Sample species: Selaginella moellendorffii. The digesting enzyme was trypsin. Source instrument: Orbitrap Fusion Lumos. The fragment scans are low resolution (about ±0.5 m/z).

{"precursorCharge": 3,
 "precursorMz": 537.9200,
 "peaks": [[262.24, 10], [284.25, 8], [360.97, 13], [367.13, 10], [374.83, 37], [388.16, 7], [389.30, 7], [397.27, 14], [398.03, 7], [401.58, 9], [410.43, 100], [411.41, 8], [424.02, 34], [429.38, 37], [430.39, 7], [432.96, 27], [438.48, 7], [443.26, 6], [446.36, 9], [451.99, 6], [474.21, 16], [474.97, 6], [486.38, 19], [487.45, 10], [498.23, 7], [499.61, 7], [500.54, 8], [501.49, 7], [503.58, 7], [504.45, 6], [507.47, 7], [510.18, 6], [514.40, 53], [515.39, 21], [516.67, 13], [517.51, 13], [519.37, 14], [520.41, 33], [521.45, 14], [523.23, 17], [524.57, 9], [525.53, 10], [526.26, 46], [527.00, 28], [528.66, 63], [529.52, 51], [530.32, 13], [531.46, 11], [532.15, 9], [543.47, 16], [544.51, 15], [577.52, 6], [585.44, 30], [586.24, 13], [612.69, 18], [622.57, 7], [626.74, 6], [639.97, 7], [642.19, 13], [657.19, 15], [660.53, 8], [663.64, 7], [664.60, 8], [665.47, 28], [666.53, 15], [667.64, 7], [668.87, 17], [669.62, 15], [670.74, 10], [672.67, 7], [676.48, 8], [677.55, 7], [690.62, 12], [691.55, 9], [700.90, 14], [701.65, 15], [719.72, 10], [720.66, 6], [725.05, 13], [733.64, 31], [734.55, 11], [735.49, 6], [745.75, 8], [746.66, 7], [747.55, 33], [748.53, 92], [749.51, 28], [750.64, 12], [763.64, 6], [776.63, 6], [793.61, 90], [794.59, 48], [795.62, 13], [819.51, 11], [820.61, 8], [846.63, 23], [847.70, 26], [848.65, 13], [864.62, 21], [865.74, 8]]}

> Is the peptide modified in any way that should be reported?
Negative.

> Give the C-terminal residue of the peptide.
The residue is lysine (K).

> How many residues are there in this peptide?
Its length is 13 residues.

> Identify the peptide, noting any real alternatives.
HFGENYAQEFIEK (99%)

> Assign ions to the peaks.
410.43 is b7^2+, 748.53 is b6, 793.61 is y6, 514.40 is y8^2+, 794.59 is y6 isotope, 374.83 is b6^2+, 733.64 is b12^2+, 585.44 is b5, 665.47 is y5, 749.51 is b6 isotope, 432.96 is y7^2+, 864.62 is y7, 612.69 is b10^2+, 668.87 is b11^2+, 666.53 is y5 isotope, 586.24 is b5 isotope, 819.51 is b7, 664.60 is y11^2+, 865.74 is y7 isotope

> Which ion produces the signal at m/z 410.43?
The signal at m/z 410.43 corresponds to b7^2+, namely the first 7 residues (HFGENYA), charge 2+.

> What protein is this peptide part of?
Pyridoxal phosphate homeostasis protein (SELMODRAFT_83798, D8R191), residues 60 to 72.

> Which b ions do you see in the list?
b5, b6, b7, b10, b11 and b12.

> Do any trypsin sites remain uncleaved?
No.